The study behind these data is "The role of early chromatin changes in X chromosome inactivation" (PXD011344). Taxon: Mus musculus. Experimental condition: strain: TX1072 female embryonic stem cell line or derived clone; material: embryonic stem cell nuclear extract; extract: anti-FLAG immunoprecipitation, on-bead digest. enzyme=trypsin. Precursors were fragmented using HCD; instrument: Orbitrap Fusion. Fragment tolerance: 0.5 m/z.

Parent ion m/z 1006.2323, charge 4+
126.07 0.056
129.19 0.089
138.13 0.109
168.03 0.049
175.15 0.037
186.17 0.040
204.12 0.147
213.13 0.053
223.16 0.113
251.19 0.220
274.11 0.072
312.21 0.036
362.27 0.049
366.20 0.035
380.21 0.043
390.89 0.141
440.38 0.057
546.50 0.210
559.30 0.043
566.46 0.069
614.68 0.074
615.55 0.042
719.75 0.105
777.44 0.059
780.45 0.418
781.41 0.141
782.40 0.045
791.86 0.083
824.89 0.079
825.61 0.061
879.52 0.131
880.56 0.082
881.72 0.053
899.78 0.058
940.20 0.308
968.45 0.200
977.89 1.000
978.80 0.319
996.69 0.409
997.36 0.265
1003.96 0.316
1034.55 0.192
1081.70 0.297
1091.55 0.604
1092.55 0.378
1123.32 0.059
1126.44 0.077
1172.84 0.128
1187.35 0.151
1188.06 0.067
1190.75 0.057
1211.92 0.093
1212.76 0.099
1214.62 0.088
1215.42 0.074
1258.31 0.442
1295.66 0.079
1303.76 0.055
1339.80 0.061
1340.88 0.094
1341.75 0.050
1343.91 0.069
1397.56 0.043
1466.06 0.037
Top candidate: HLESFYEKPPPGFIKEDETKPEDCIPDVPGNEHAR with an M+1 precursor - 75%
Ions assigned:
126.07 0.056 b2++
129.19 0.089 ?
138.13 0.109 ?
168.03 0.049 ?
175.15 0.037 y1
186.17 0.040 ?
204.12 0.147 ?
213.13 0.053 ?
223.16 0.113 a2
251.19 0.220 b2
274.11 0.072 ?
312.21 0.036 ?
362.27 0.049 b3-H2O
366.20 0.035 y3-NH3
380.21 0.043 b3
390.89 0.141 y7++
440.38 0.057 y8++
546.50 0.210 y10++
559.30 0.043 ?
566.46 0.069 b9++
614.68 0.074 ?
615.55 0.042 ?
719.75 0.105 ?
777.44 0.059 b6
780.45 0.418 y7
781.41 0.141 y7 M+1
782.40 0.045 ?
791.86 0.083 b20+++
824.89 0.079 y15++
825.61 0.061 ?
879.52 0.131 y8
880.56 0.082 y8 M+1
881.72 0.053 ?
899.78 0.058 ?
940.20 0.308 ?
968.45 0.200 ?
977.89 1.000 b25+++
978.80 0.319 ?
996.69 0.409 y27+++
997.36 0.265 ?
1003.96 0.316 y18++
1034.55 0.192 b8
1081.70 0.297 ?
1091.55 0.604 y10
1092.55 0.378 y10 M+1
1123.32 0.059 b19++
1126.44 0.077 ?
1172.84 0.128 ?
1187.35 0.151 b20++
1188.06 0.067 ?
1190.75 0.057 ?
1211.92 0.093 ?
1212.76 0.099 ?
1214.62 0.088 y32+++
1215.42 0.074 ?
1258.31 0.442 ?
1295.66 0.079 ?
1303.76 0.055 ?
1339.80 0.061 y24-H2O++
1340.88 0.094 ?
1341.75 0.050 ?
1343.91 0.069 ?
1397.56 0.043 ?
1466.06 0.037 ?